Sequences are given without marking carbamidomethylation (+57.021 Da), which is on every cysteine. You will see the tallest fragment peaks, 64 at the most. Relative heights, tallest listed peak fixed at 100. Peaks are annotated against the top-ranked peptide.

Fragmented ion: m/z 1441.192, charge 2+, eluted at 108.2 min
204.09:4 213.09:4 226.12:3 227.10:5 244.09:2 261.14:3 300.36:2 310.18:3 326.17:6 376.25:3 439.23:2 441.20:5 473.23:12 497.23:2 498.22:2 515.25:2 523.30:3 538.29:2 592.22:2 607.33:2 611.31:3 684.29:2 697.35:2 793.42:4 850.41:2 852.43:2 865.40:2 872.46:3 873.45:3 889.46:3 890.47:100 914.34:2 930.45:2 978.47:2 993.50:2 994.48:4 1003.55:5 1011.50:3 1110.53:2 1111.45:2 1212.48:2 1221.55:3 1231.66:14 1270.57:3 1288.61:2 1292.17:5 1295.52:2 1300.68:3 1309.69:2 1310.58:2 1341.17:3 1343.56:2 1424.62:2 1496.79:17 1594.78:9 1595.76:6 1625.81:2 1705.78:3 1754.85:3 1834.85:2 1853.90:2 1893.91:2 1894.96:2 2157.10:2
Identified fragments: 310.18 [y2 +ER[+6.0201]], 439.23 [y3 +E], 538.29 [y4 +V], 793.42 [y7 +PSA], 890.47 [y8 +P], 1003.55 [y9 +L], 1231.66 [y11 +PM], 1594.78 [y14 +PVS[+79.9663]], 244.09 [b2 +EN], 515.25 [b5 +LTG], 930.45 [b9], 872.46 [y8-18], 873.45 [y8-17], 1300.68 [y12-98], 1496.79 [y14-98], 1625.81 [y15-98], 1705.78 [y15-18], 1754.85 [y16-98], 1834.85 [y16-18], 441.20 [b4-17], 497.23 [b5-18], 498.22 [b5-17], 611.31 [b6-17], 1011.50 [b10-18], 1270.57 [b12-17], 1893.91 [b18-98], 227.10 [internal EP], 326.17 [internal EPV]
What it could be: {"ENLTGINSTVEEPVS[+79.9663]PMLPPSAVEER[+6.0201]": "98%"}
Modifications: phosphorylation on S15 and a heavy SILAC label on R26 | Molecular formula: C113[13C]6H196N31O47PS | Theoretical neutral mass: 2880.3559 Da | Explained intensity: 67% | Protein match: RE1-silencing transcription factor (REST, Q13127) | Location: 957-982 | Taxon: Homo sapiens | Measured neutral mass: 2880.369 Da

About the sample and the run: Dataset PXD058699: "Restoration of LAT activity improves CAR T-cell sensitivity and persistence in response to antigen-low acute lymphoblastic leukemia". The biological source of the sample is Homo sapiens. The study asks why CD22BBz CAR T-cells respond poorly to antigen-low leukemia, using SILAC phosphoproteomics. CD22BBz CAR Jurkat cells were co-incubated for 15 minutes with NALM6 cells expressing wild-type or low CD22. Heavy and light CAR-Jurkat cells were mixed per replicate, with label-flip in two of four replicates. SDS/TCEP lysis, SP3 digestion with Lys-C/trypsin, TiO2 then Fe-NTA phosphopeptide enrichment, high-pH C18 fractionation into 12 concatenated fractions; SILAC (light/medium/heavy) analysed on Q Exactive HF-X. Cleaved with trypsin. Fragmentation was carried out by HCD, with Q Exactive HF-X as the instrument.